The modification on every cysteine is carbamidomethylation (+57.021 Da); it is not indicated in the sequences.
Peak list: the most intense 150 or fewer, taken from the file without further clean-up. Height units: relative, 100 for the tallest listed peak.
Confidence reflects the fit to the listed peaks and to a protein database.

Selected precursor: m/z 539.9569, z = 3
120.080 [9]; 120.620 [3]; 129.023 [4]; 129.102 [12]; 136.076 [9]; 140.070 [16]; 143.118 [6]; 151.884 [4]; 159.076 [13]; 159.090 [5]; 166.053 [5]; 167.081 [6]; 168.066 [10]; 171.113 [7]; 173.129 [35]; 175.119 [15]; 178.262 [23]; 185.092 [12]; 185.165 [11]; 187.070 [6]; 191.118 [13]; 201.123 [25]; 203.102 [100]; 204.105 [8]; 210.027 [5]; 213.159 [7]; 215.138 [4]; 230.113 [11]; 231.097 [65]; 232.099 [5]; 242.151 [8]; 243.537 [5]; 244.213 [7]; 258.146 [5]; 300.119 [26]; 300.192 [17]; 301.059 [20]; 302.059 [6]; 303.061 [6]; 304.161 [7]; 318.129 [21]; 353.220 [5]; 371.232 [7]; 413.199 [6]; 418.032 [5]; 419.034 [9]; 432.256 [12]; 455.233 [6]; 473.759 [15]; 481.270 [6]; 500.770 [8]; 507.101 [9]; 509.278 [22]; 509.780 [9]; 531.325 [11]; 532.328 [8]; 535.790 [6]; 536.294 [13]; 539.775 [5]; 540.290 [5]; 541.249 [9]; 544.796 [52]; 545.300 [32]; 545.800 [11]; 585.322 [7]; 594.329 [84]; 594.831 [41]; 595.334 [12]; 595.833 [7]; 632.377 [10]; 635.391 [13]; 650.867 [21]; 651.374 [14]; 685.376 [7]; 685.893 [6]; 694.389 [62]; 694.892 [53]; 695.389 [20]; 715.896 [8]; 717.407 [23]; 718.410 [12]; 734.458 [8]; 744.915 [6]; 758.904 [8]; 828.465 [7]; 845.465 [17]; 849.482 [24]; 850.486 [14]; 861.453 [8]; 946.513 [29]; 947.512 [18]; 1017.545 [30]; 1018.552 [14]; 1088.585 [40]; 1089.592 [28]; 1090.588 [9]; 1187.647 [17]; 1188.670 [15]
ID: TESIVAATQWVKER 99%
Mods: none
Elemental formula: C71H116N20O23
Mass error: -2.1 ppm
Explained intensity: 74%
Cleavages seen: 13 of 13
Residues whose order the peaks leave open: none
Peak assignments: 175.119 is y1+, 304.161 is y2+, 432.256 is y3+, 531.325 is y4+, 717.407 is y5+, 845.465 is y6+, 946.513 is y7+, 473.759 is y7++, 1017.545 is y8+, 509.278 is y8++, 1088.585 is y9+, 544.796 is y9++, 1187.647 is y10+, 594.329 is y10++, 650.867 is y11++, 694.389 is y12++, 758.904 is y13++, 231.097 is b2+, 318.129 is b3+, 500.770 is y8-NH3++, 535.790 is y9-H2O++, 585.322 is y10-H2O++, 685.376 is y12-H2O++, 300.119 is b3-H2O+, 413.199 is b4-H2O+, 203.102 is a2+, 143.118 is internal VA-CO, 171.113 is internal VA, 173.129 is internal SI-CO, 185.165 is internal IV-CO, 201.123 is internal SI, 213.159 is internal IV, 230.113 is internal TQ, 242.151 is internal VAA, 258.146 is internal KE, 300.192 is internal SIV, 159.090 is W immonium, 204.105 is a2+ iso1, 232.099 is b2+ iso1, 509.780 is y8++ iso1, 532.328 is y4+ iso1, 545.300 is y9++ iso1, 545.800 is y9++ iso2, 594.831 is y10++ iso1, 595.334 is y10++ iso2, 595.833 is y10++ iso3, 651.374 is y11++ iso1, 694.892 is y12++ iso1, 695.389 is y12++ iso2, 718.410 is y5+ iso1, 947.512 is y7+ iso1, 1018.552 is y8+ iso1, 1089.592 is y9+ iso1, 1090.588 is y9+ iso2

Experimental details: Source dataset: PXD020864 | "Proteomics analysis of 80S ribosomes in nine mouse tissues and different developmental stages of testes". The biological source of the sample is Mus musculus. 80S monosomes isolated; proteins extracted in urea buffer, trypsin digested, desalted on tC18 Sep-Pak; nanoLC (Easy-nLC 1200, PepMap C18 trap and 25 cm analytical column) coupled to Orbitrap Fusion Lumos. The sample: material: liver; time: adult; extract: 80S ribosome (monosome) proteins. The protein sample was treated with trypsin for digestion. The peptide ions were fragmented by HCD; the mass spectrometer was Orbitrap Fusion Lumos.